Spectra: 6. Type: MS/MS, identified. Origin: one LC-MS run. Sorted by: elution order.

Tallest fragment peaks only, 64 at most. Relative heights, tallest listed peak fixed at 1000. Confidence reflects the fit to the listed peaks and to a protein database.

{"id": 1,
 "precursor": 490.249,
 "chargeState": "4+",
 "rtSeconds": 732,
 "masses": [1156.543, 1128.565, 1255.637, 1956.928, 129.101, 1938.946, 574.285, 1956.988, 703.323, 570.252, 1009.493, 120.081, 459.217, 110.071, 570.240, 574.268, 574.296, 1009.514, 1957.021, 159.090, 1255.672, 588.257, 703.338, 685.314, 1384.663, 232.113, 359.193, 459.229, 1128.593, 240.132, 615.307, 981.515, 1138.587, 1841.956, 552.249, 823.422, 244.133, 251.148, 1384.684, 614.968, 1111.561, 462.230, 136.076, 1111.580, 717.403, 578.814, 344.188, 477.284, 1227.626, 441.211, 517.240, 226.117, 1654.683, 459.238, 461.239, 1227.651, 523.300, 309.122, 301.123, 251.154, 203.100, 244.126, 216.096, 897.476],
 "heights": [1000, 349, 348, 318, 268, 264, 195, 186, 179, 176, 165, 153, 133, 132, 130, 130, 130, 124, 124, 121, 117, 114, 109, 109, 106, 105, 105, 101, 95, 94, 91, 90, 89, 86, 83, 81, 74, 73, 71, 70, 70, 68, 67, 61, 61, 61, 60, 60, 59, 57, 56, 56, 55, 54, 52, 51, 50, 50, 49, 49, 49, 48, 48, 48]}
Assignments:
1255.637,b10
574.285,y5
703.323,y6
1009.493,b8
120.081,immonium F
459.217,int(SQKD)
110.071,immonium H
159.090,immonium W
685.314,y6-H2O
359.193,y3
615.307,b15³⁺ isotope
981.515,a8
823.422,b7
251.148,int(HL)
1384.684,b11
614.968,b15³⁺
462.230,b11³⁺
136.076,immonium Y
344.188,int(SQK)
1227.651,a10
523.300,b5
244.126,y4²⁺
216.096,int(SQ)
Peptide: GSKHLHYWFVESQKDP [high, 99%]
Chemical formula: C91H128N24O25; Matched intensity: 32%; Residues the ladder does not order: G1-L5, H6-Y7, F9-V10, K14-D15

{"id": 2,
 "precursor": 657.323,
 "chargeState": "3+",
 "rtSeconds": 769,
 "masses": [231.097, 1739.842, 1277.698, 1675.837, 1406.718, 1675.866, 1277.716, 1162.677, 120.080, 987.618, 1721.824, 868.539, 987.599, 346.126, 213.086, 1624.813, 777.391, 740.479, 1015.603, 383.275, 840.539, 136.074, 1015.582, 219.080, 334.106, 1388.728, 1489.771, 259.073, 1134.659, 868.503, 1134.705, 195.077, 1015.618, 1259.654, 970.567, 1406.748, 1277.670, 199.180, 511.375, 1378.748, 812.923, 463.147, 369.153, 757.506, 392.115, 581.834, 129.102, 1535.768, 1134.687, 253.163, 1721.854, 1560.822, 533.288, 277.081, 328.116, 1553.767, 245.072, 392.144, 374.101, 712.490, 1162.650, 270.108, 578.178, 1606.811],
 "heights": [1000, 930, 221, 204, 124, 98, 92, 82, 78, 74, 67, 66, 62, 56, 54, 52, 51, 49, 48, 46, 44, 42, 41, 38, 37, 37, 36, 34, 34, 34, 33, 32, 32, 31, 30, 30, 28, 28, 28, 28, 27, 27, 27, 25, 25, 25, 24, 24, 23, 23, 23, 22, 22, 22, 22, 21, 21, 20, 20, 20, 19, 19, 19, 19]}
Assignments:
231.097,y2
1739.842,b14
1277.698,b10
1675.837,b14-CH4SO
1162.677,b9
120.080,immonium F
987.618,a8
1721.824,b14-H2O
868.539,b7
346.126,y3
213.086,y2-H2O
1624.813,b13
777.391,b12²⁺
740.479,b6
1015.603,b8
383.275,b3
840.539,a7
219.080,int(M[Oxidation]A)
334.106,int(M[Oxidation]AD)
1388.728,b11-H2O
1489.771,b12-CH4SO
259.073,int(EM[Oxidation]-H2O)
1406.748,b11
199.180,a2
511.375,b4
1378.748,a11
812.923,b13²⁺
463.147,int(DEM[Oxidation]A)
392.115,int(DEM[Oxidation])
581.834,b9²⁺
1535.768,b12-H2O
1134.687,a9
1560.822,b13-CH4SO
277.081,int(EM[Oxidation])
328.116,y3-H2O
1553.767,b12
245.072,int(DE)
392.144,int(FDE)
374.101,int(DEM[Oxidation]-H2O)
712.490,a6
1606.811,b13-H2O
Peptide: ILRKTQQFFDEM[Oxidation]ADPD [high, 99%]
Chemical formula: C86H132N22O29S; Matched intensity: 80%; Residues the ladder does not order: I1-R3, T5-Q6, P15-D16

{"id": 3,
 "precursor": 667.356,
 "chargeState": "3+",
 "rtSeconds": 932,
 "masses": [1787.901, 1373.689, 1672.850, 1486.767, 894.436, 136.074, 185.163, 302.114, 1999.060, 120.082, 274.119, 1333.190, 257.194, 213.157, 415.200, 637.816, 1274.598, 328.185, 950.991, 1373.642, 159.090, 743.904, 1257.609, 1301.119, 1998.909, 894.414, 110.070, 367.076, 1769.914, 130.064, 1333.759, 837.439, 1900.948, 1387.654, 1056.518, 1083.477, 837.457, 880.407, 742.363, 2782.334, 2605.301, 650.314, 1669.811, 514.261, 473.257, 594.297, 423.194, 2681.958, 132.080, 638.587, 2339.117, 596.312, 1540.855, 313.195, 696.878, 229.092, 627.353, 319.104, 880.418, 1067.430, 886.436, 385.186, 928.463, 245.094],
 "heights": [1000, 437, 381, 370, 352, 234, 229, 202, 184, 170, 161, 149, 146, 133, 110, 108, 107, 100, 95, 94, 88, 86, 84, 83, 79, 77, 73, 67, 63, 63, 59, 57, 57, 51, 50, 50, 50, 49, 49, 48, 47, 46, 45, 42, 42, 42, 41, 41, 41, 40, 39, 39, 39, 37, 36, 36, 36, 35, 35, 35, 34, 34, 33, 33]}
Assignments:
1787.901,y15
1373.689,y12
1672.850,y14
1486.767,y13
894.436,y15²⁺
185.163,a2
302.114,int(DW)
274.119,int(DW-CO)
213.157,b2
415.200,int(IDW)
637.816,y11²⁺
1274.598,y11
328.185,b3
950.991,y16²⁺
159.090,immonium W
743.904,y13²⁺
1257.609,y11-NH3
1769.914,y15-H2O
1900.948,y16
1056.518,y9-NH3
742.363,y6-NH3
514.261,b4
473.257,y8²⁺
594.297,y10²⁺
627.353,b5
928.463,y8-NH3
Peptide: VIDWLVSNQSVRNRQEG [high, 99%]
Chemical formula: C85H138N28O28; Matched intensity: 64%; Residues the ladder does not order: N8-Q9, S10-G17

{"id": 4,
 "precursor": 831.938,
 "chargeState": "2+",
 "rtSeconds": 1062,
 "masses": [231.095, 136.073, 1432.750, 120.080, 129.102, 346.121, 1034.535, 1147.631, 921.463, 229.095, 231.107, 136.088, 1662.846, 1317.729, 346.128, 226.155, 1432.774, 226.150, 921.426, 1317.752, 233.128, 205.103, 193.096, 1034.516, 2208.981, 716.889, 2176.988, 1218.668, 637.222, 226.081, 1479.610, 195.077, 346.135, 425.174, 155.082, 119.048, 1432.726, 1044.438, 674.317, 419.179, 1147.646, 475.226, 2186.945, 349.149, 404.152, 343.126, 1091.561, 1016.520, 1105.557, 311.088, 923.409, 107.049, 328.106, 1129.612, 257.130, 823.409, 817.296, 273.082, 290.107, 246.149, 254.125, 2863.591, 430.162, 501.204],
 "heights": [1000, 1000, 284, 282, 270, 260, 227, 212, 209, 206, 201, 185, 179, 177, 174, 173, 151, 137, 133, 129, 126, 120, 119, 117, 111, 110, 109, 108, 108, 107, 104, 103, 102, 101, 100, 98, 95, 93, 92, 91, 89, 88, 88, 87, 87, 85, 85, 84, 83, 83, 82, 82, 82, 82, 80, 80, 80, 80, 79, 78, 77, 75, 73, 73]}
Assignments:
231.095,y2
136.073,immonium Y
1432.750,b13
346.121,y3
1034.535,b9
1147.631,b10
921.463,b8
1662.846,p
1317.729,b12
226.155,b2
716.889,b13²⁺
1218.668,b11
1016.520,b9-H2O
328.106,y3-H2O
1129.612,b10-H2O
823.409,p-NH3²⁺
Peptide: KPKMGYTDILAVDPD [high, 99%]
Chemical formula: C74H119N17O24S; Matched intensity: 44%; Residues the ladder does not order: K1-P2, K3-D8, P14-D15

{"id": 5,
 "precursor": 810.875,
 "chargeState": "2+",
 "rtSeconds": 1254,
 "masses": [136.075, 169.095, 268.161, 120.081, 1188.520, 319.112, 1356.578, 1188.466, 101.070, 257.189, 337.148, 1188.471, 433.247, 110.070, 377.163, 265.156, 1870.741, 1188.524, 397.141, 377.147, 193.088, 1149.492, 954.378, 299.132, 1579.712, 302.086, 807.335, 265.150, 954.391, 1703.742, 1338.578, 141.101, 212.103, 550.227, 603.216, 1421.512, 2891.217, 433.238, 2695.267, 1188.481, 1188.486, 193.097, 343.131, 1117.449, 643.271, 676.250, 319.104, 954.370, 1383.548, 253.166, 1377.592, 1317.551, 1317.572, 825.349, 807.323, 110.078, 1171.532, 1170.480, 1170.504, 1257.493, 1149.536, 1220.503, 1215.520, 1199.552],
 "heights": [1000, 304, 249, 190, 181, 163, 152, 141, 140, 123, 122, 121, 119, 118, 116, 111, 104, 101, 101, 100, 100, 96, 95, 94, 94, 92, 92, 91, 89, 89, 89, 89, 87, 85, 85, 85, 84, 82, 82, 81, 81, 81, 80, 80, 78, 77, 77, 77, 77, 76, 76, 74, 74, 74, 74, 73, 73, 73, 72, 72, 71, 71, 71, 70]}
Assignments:
136.075,immonium Y
120.081,immonium F
1356.578,b12
101.070,immonium Q
433.247,y4
110.070,immonium H
377.163,b3-H2O
265.156,y2
954.378,b8
1338.578,b12-H2O
550.227,b9-H2O²⁺
1188.481,b10
1117.449,b9
643.271,b11²⁺
825.349,b7
807.323,b7-H2O
1170.480,b10-H2O
Peptide: EQHSIDDEYAPAVF [fairly high, 90%]
Chemical formula: C72H101N17O26; Matched intensity: 36%; Residues the ladder does not order: E1-D7, V13-F14

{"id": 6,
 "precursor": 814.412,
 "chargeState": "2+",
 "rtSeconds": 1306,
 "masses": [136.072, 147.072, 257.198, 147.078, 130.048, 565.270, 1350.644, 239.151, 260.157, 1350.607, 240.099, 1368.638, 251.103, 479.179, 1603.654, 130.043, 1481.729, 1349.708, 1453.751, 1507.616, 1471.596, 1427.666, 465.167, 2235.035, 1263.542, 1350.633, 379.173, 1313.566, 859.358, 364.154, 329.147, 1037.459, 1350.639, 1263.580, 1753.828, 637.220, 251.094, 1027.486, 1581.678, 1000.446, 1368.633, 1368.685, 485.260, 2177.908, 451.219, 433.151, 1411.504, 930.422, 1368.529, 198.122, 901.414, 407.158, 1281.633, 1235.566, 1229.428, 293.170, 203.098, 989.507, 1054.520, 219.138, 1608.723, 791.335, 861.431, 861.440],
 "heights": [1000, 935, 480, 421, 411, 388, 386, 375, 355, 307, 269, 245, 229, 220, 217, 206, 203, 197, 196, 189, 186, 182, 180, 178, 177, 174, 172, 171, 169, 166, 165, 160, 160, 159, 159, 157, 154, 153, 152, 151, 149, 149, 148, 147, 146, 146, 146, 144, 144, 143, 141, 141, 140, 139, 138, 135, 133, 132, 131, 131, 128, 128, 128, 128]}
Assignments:
147.078,y1
130.048,y1-NH3
260.157,y2
1368.638,b12
1481.729,b13
1350.633,b12-H2O
1263.580,b11-H2O
1281.633,b11
861.440,b8
Peptide: AKNLTDFAEQYSIQ [fairly high, 90%]
Chemical formula: C72H110N18O25; Matched intensity: 16%; Residues the ladder does not order: A1-A8, E9-Y11

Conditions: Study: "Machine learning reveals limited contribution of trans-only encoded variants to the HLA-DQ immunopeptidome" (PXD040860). Sampled organism(s): Homo sapiens. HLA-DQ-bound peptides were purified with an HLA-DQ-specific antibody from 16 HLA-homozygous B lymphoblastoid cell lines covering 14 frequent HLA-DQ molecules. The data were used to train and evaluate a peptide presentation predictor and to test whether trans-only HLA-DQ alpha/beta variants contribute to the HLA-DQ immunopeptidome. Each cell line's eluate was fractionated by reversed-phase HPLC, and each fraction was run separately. Sample conditions: run type: fraction series; strain: IHW09061; material: HLA-homozygous B lymphoblastoid cells; medium: RPMI with 15% fetal bovine serum and sodium pyruvate; extract: HLA-DQ-bound peptides (SPVL3 antibody affinity eluate); fraction: RP-HPLC fraction 22. The samples were not digested with a protease. These spectra were measured on TripleTOF 5600.